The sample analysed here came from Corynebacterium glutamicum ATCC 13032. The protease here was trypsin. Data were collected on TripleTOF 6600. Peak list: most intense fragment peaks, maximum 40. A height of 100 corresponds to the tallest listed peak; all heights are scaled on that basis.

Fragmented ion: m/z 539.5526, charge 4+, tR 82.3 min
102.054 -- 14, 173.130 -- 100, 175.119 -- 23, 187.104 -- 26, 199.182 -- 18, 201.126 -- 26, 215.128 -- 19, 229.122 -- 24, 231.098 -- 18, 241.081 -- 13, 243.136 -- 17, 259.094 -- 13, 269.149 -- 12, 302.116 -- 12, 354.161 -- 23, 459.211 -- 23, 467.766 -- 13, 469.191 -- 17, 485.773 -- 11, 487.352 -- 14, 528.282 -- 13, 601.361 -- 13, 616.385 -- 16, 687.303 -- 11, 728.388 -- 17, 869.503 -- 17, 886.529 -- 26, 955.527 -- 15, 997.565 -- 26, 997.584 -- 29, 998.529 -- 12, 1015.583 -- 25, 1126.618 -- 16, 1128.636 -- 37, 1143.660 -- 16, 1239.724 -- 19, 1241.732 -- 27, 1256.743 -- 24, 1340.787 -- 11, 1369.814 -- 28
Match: SIEELDVLLEERIEALRK
Confidence: 0.90
Chemical formula: C94H163N25O32; Precursor error: -3.8 ppm; Intensity explained: 37%; Bond coverage: 6 of 17; Source protein: RNA polymerase-binding protein RbpA (rbpA, Q8NQF8); Position in protein: 90-107; Precursor neutral mass: 2154.181 Da; Order not shown by the fragments: S1-I2, L5-V7, E10-I13, E14-K18
Assigned peaks: a2 173.130, b2 201.126, b4 459.211, LEER internal 528.282, y5 616.385, y8-NH3 997.584, y9-NH3 1126.618, y9 1143.660, y10-NH3 1239.724, y10 1256.743, y11 1369.814